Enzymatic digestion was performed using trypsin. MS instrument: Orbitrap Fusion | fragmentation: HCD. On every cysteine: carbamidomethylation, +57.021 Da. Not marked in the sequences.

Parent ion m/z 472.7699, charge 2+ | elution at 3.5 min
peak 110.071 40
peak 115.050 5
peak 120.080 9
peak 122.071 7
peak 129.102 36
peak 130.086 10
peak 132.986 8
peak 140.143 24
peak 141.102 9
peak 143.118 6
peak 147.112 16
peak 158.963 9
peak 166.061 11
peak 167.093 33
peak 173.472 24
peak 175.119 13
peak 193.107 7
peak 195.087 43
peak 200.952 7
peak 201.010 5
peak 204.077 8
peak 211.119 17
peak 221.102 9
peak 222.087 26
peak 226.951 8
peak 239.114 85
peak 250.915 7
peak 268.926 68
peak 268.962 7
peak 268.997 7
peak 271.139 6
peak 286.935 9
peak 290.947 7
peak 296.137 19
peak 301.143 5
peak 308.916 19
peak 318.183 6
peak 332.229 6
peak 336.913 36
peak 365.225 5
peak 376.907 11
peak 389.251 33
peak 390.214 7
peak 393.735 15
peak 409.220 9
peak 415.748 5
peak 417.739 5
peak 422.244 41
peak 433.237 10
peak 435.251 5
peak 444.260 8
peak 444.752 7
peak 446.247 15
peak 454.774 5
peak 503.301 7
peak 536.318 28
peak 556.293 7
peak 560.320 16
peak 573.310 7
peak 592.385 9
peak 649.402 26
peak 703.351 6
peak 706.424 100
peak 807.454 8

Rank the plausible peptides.
THGLFK(gg)K, near certain, 99%

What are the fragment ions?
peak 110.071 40 H immonium
peak 115.050 5 n/a
peak 120.080 9 F immonium
peak 122.071 7 n/a
peak 129.102 36 y1-H2O
peak 130.086 10 y1-NH3
peak 132.986 8 n/a
peak 140.143 24 n/a
peak 141.102 9 n/a
peak 143.118 6 n/a
peak 147.112 16 y1
peak 158.963 9 n/a
peak 166.061 11 n/a
peak 167.093 33 int. HG-CO
peak 173.472 24 n/a
peak 175.119 13 n/a
peak 193.107 7 n/a
peak 195.087 43 int. HG
peak 200.952 7 n/a
peak 201.010 5 n/a
peak 204.077 8 n/a
peak 211.119 17 a2
peak 221.102 9 b2-H2O
peak 222.087 26 n/a
peak 226.951 8 n/a
peak 239.114 85 b2
peak 250.915 7 n/a
peak 268.926 68 n/a
peak 268.962 7 n/a
peak 268.997 7 n/a
peak 271.139 6 n/a
peak 286.935 9 n/a
peak 290.947 7 n/a
peak 296.137 19 b3
peak 301.143 5 n/a
peak 308.916 19 n/a
peak 318.183 6 int. GLF
peak 332.229 6 n/a
peak 336.913 36 n/a
peak 365.225 5 n/a
peak 376.907 11 n/a
peak 389.251 33 y2
peak 390.214 7 int. FK(gg)
peak 393.735 15 n/a
peak 409.220 9 b4
peak 415.748 5 n/a
peak 417.739 5 n/a
peak 422.244 41 y6^2
peak 433.237 10 n/a
peak 435.251 5 n/a
peak 444.260 8 n/a
peak 444.752 7 n/a
peak 446.247 15 n/a
peak 454.774 5 n/a
peak 503.301 7 int. LFK(gg)
peak 536.318 28 y3
peak 556.293 7 b5
peak 560.320 16 int. GLFK(gg)
peak 573.310 7 n/a
peak 592.385 9 n/a
peak 649.402 26 y4
peak 703.351 6 n/a
peak 706.424 100 y5
peak 807.454 8 n/a